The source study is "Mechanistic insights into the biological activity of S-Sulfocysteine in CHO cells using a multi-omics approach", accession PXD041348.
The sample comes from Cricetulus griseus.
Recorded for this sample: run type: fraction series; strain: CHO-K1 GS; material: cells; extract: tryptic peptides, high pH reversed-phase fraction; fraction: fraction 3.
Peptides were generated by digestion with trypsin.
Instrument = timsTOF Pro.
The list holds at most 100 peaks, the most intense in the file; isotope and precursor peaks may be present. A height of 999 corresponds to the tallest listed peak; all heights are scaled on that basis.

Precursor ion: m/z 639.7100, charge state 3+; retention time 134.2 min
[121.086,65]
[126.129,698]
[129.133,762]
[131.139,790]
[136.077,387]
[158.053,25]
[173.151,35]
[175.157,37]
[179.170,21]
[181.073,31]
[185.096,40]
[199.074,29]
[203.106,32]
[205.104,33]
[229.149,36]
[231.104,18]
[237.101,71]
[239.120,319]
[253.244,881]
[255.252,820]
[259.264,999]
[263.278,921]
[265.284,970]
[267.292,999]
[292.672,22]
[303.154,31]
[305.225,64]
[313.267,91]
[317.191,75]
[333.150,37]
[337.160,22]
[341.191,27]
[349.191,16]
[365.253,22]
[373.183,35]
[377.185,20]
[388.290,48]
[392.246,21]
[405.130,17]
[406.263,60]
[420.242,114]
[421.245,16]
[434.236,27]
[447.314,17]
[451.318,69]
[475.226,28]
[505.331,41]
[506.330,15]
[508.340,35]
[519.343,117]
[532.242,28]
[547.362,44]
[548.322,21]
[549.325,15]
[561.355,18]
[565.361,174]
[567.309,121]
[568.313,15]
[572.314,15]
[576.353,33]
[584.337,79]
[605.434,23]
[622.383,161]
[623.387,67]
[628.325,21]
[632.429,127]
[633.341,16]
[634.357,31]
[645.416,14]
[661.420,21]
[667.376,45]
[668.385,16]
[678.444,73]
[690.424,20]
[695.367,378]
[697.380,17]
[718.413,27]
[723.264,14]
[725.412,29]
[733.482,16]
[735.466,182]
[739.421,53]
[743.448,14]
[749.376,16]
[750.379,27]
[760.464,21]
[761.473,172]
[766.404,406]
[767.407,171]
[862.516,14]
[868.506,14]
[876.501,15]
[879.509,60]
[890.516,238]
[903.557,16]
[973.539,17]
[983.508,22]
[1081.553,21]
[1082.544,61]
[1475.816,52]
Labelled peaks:
- y1+ +K(tmtpro), 451.32
- y2+ +N, 565.36
- y3+ +L, 678.44
- b1+ +(tmtpro)-T, 406.26
- b2+ +L, 519.34
- b3+ +L, 632.43
- b4+ +E, 761.47
- b5+ +E, 890.52
- y3-NH3+, 661.42
- a5+, 862.52
- Y immonium, 136.08
- reporter, 126.13
- reporter, 129.13
- reporter, 131.14
Peptide: (tmtpro)-TLLEEYSVLNK(tmtpro)
Est. probability: 90%
Molecular formula: C75[13C]14H147N15[15N]4O26
Precursor mass error: -1.8 ppm
Share of listed intensity explained: 28%
Source protein: CAAX prenyl protease (Zmpste24, G3HCM4)
Cleavage: one end was not made by the enzyme
Stretches of unproven order: Y6-V8